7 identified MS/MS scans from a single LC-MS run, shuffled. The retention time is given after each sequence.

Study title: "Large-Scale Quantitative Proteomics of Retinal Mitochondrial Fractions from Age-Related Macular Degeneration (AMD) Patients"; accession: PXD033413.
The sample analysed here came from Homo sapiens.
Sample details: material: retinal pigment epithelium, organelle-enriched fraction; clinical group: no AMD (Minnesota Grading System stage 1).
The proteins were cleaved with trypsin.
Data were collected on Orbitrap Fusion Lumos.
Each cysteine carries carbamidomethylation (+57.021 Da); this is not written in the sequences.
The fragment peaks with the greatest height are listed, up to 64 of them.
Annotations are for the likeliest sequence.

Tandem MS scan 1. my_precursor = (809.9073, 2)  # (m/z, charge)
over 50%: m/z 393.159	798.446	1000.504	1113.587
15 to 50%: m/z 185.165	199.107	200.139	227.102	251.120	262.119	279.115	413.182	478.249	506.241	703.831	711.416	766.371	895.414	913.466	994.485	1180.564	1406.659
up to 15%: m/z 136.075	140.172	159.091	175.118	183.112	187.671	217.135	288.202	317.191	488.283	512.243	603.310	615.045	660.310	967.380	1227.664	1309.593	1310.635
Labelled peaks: {"immonium Y": 136.075, "immonium W": 159.091, "y1": 175.118, "a2": 185.165, "y2": 288.202, "int. PEW": 413.182, "y4": 488.283, "y5": 603.310, "y11++": 703.831, "y6": 766.371, "y7": 895.414, "y8": 994.485, "y9": 1180.564, "y10": 1309.593, "y11": 1406.659}
Top candidate: IVPEWVEYDAEIR (secure, 99%)
Probably mixed in: MFNIISDSPSPIAAR, charge 2, m/z 809.92; its peaks: b2 279.115, y3 317.191, b3 393.159, b4 506.241, y7 711.416, y8 798.446, y10 1000.504, y11 1113.587
RT: 101.9 min

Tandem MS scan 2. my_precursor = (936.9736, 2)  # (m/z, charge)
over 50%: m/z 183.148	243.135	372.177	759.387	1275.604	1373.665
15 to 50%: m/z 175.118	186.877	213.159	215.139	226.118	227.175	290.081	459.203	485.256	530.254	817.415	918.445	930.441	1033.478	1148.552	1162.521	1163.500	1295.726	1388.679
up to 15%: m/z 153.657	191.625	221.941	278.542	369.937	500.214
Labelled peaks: {"y1": 175.118, "a2": 215.139, "int. LI": 227.175, "b2": 243.135, "b3": 372.177, "b4": 485.256, "y4": 530.254, "y7": 817.415, "y8": 918.445, "y9": 1033.478, "y10": 1162.521, "y11": 1275.604, "y12": 1388.679}
Top candidate: LEELILEDTSLSPEER (secure, 99%)
RT: 103.1 min

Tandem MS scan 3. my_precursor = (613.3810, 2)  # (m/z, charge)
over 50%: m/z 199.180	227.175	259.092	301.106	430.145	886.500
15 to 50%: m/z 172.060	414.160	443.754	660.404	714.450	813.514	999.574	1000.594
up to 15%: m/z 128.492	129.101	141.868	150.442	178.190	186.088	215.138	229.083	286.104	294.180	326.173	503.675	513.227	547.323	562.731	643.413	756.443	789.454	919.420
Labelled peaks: {"y1-H2O": 129.101, "a2": 199.180, "b2": 227.175, "y2": 294.180, "y8++": 443.754, "y5": 547.323, "y6": 660.404, "y7": 789.454, "y8": 886.500}
Top candidate: LILPELGPVFK (secure, 99%)
RT: 135.3 min

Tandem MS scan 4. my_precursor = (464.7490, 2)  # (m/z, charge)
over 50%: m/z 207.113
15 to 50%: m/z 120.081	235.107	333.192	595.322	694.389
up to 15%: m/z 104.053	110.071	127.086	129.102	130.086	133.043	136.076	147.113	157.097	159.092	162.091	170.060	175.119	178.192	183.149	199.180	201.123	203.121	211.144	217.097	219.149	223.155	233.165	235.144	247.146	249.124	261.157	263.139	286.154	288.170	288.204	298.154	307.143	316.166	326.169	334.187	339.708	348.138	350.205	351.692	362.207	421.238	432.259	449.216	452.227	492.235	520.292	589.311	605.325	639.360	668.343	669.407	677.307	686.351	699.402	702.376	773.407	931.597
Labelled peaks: {"immonium F": 120.081, "y1-H2O": 129.102, "y1-NH3": 130.086, "immonium Y": 136.076, "y1": 147.113, "immonium W": 159.092, "a2": 207.113, "b2-H2O": 217.097, "int. FV-CO": 219.149, "b2": 235.107, "int. VY-CO": 235.144, "int. FV": 247.146, "int. VY": 263.139, "int. VW": 286.154, "b3-H2O": 316.166, "y2": 333.192, "int. VYV": 362.207, "y6++": 421.238, "y3": 432.259, "int. YVW": 449.216, "y4": 595.322, "y5": 694.389}
Top candidate: SFVYVWK (secure, 99%)
RT: 75.9 min

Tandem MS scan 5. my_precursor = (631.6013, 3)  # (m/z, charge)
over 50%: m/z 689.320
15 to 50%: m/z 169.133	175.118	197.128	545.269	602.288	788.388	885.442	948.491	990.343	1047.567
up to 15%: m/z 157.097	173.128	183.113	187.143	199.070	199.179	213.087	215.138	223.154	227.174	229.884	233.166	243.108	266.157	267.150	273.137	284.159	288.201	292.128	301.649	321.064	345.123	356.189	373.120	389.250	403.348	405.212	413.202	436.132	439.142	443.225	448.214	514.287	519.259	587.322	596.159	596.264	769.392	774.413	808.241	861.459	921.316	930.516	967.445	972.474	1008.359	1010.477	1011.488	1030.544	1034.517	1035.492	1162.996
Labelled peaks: {"int. PV-CO": 169.133, "y1": 175.118, "int. PV": 197.128, "int. PD": 213.087, "y5++": 273.137, "int. SPV": 284.159, "y6++": 301.649, "int. CPD": 373.120, "int. PDLS": 413.202, "b4": 436.132, "y9++": 443.225, "y4": 448.214, "y5": 545.269, "b5": 596.159, "y6": 602.288, "y7": 689.320, "y8": 788.388, "b7": 808.241, "y9": 885.442, "y10": 972.474, "b9-H2O": 990.343, "b9": 1008.359}
Top candidate: SGMCCPDLSPVSGPGTDR (secure, 99%)
RT: 57.8 min

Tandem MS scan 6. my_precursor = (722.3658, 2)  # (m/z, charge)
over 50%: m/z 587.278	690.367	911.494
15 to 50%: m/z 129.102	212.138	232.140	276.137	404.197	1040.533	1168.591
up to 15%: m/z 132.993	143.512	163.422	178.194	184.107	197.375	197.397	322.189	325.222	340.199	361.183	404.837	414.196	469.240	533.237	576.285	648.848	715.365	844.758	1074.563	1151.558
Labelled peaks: {"b2-CH4SO": 212.138, "y2": 232.140, "b2": 276.137, "int. PVK": 325.222, "b3-CH4SO": 340.199, "y3": 361.183, "b3": 404.197, "b8-NH3++": 469.240, "b4": 533.237, "y10-NH3++": 576.285, "y5": 587.278, "y11++": 648.848, "p-CH4SO++": 690.367, "y6": 715.365, "y8": 911.494, "y9": 1040.533, "y10-NH3": 1151.558, "y10": 1168.591}
Top candidate: M[+15.9949]KQEPVKPEEGR (secure, 99%)
RT: 20.1 min

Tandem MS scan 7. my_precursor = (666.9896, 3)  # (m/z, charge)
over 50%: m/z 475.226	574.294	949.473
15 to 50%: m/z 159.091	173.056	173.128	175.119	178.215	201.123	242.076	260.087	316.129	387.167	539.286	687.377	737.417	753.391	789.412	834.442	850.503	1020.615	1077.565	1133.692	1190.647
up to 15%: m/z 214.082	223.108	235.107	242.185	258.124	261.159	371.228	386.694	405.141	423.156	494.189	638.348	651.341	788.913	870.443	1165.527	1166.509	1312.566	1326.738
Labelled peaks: {"immonium W": 159.091, "b2": 173.056, "y1": 175.119, "int. YA": 235.107, "b3-H2O": 242.076, "int. IK": 242.185, "int. AW": 258.124, "b3": 260.087, "int. FL": 261.159, "int. WE": 316.129, "int. AWE": 387.167, "b4-H2O": 405.141, "b4": 423.156, "y4": 475.226, "b5": 494.189, "y9++": 539.286, "y5": 574.294, "y11-H2O++": 651.341, "y6": 687.377, "y12++": 753.391, "y13++": 788.913, "y13++ 13C": 789.412, "y7": 834.442, "y14++": 870.443, "y8": 949.473, "y9": 1077.565, "b10": 1165.527, "y10": 1190.647, "b11": 1312.566}
Top candidate: DGSYAWEIKDFLVGQDR (secure, 99%)
Probably mixed in: TVLGILVSYQIK, charge 2, m/z 667.41; its peaks: b2 201.123, b4 371.228, y5 638.348, y6 737.417, y7 850.503, y10 1133.692
RT: 123.4 min